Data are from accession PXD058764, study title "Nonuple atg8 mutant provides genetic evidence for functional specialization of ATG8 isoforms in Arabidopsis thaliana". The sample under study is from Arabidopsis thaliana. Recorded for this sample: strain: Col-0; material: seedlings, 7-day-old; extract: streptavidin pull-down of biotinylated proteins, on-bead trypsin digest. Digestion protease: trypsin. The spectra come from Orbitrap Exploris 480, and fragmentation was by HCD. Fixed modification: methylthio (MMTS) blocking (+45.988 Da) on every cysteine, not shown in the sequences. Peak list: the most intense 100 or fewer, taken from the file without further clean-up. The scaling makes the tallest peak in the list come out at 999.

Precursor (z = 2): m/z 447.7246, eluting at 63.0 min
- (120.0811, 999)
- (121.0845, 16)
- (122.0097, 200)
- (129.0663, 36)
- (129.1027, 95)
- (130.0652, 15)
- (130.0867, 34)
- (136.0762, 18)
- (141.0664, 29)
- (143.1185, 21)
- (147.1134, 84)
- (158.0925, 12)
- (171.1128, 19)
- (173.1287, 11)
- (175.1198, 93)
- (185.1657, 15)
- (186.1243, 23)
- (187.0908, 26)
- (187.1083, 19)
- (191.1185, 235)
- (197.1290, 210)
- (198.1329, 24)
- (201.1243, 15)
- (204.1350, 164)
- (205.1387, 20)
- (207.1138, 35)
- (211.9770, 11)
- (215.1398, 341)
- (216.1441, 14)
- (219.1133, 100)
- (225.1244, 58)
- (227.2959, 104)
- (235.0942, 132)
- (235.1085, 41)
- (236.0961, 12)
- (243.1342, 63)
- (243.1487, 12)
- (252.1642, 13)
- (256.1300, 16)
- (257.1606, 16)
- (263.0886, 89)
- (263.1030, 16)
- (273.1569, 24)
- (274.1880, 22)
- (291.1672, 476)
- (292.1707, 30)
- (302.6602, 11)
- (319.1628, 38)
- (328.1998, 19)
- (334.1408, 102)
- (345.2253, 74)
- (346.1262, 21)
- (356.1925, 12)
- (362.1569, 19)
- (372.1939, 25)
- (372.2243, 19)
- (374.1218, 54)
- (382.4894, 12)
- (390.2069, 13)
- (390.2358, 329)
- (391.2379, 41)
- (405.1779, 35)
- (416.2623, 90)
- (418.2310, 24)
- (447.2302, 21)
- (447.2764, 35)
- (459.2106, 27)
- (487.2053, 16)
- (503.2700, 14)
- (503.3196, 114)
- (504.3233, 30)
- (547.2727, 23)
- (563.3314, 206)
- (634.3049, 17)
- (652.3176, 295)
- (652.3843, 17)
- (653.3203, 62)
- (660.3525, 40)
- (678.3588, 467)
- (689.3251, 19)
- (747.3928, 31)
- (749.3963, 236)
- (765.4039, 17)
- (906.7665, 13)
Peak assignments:
m/z 147.1134: y_1 +K
m/z 204.1350: y_2 +G
m/z 291.1672: y_3 +S
m/z 390.2358: y_4 +V
m/z 503.3196: y_5 +L
m/z 252.1642: y_5++
m/z 652.3176: y_6 +C
m/z 765.4039: y_7 +L
m/z 243.1342: b_2 +EL
m/z 129.1027: y_1-H2O
m/z 130.0867: y_1-NH3
m/z 186.1243: y_2-H2O
m/z 187.1083: y_2-NH3
m/z 273.1569: y_3-H2O
m/z 372.2243: y_4-H2O
m/z 634.3049: y_6-H2O
m/z 747.3928: y_7-H2O
m/z 225.1244: b_2-H2O
m/z 374.1218: b_3-H2O
m/z 487.2053: b_4-H2O
m/z 215.1398: a_2
m/z 362.1569: internal-CLV
m/z 205.1387: y_2 13C
m/z 216.1441: a_2 13C
m/z 292.1707: y_3 13C
m/z 391.2379: y_4 13C
m/z 504.3233: y_5 13C
m/z 653.3203: y_6 13C
Hits:
1. ELCLVSGK (near certain)
Molecular formula: C37H67N9O12S2
Calculated monoisotopic mass: 893.4351 Da
Error: -0.5 ppm
Explained intensity: 37%
Bonds covered: 7 of 7
Measured neutral mass: 893.435 Da